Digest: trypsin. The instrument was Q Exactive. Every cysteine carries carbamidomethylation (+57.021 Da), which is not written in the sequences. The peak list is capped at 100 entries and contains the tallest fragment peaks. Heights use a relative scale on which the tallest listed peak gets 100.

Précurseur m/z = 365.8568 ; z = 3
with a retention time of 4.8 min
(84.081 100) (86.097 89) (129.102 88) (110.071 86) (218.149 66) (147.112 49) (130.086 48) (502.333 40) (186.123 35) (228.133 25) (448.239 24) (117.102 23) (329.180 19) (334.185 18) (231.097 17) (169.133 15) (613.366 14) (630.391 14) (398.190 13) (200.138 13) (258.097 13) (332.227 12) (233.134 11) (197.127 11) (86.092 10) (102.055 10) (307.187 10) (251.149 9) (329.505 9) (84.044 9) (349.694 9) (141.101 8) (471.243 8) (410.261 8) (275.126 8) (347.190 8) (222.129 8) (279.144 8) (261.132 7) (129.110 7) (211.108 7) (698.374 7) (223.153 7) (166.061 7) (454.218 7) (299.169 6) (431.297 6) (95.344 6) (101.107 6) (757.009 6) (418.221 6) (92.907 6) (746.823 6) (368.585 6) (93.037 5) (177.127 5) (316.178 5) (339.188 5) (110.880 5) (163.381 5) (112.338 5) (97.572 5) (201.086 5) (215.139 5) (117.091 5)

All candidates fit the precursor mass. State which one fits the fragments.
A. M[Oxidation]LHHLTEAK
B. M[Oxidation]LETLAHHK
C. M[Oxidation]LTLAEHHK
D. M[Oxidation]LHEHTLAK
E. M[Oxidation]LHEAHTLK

A, i.e. M[Oxidation]LHHLTEAK.

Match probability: 0.99
Fragment ions: 84.081 [imm. K-NH3] | 86.097 [imm. L/I] | 129.102 [y1-H2O] | 110.071 [imm. H] | 218.149 [y2] | 147.112 [y1] | 130.086 [y1-NH3] | 448.239 [y4] | 329.180 [y3-H2O] | 334.185 [b3-CH4SO] | 398.190 [b3] | 200.138 [y2-H2O] | 233.134 [a2] | 197.127 [b2-CH4SO] | 102.055 [imm. E] | 84.044 [imm. E-H2O] | 349.694 [y6 2+] | 471.243 [b4-CH4SO] | 347.190 [y3] | 698.374 [y6] | 101.107 [imm. K] | 418.221 [y7 2+]